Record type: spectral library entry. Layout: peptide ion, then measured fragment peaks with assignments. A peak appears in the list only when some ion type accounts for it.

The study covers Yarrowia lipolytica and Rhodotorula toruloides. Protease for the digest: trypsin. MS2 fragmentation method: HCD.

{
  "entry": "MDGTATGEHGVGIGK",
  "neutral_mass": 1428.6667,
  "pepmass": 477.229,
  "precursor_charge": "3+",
  "peaks": {"110.071": [33, "immonium H"], "129.102": [135, "y1-H2O"], "130.085": [56, "y1-NH3"], "145.096": [42, "internal-TA-CO"], "147.112": [99, "y1"], "159.076": [35, "internal-GT"], "173.091": [37, "internal-TA"], "186.123": [61, "y2-H2O"], "204.134": [357, "y2"], "219.079": [217, "a2"], "247.074": [315, "b2"], "256.092": [89, "internal-DGT-H2O"], "274.103": [109, "internal-DGT"], "304.096": [67, "b3"], "317.218": [41, "y3"], "334.198": [65, "y7^2+"], "374.240": [194, "y4"], "427.230": [96, "y9^2+"], "468.750": [33, "y10-H2O^2+"], "471.229": [44, "prec-H2O^3+"], "473.309": [53, "y5"], "504.267": [102, "y11-H2O^2+"], "513.273": [457, "y11^2+"], "530.331": [225, "y6"], "554.792": [105, "y12-H2O^2+"], "563.796": [162, "y12^2+"], "583.302": [250, "y13-H2O^2+"], "592.307": [942, "y13^2+"], "640.815": [488, "y14-H2O^2+"], "649.821": [999, "y14^2+"], "667.389": [217, "y7"], "796.429": [72, "y8"], "853.452": [390, "y9"], "936.485": [35, "y10-H2O"], "954.499": [351, "y10"], "1025.536": [176, "y11"]}
}
Match confidence: almost certain